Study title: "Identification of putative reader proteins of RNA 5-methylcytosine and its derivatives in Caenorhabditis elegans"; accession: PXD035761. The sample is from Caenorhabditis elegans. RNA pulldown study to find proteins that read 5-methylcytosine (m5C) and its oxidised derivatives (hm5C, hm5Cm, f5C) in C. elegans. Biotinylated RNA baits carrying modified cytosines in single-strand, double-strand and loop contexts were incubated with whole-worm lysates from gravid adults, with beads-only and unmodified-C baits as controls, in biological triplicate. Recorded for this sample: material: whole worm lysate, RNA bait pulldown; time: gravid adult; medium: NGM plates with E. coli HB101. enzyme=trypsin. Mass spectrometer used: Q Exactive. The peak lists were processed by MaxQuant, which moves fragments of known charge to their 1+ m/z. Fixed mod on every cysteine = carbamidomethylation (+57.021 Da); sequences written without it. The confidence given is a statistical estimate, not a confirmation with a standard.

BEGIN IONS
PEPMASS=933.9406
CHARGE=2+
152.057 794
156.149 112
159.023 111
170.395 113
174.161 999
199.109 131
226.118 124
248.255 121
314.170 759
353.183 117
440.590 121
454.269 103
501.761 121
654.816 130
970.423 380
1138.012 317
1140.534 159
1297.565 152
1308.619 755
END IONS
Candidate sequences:
  AELMNPAGIYICDGSQK (fairly high)
PTMs: only the fixed ones; Calculated monoisotopic mass: 1865.8652 Da; Precursor error: +0.8 ppm; Bond coverage: 4 of 16; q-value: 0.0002; Species: Caenorhabditis elegans
Peak assignments: 314.170 b3, 1308.619 y12, 970.423 y8, 1140.534 y10, 654.816 y12 2+, 226.118 int(PAG)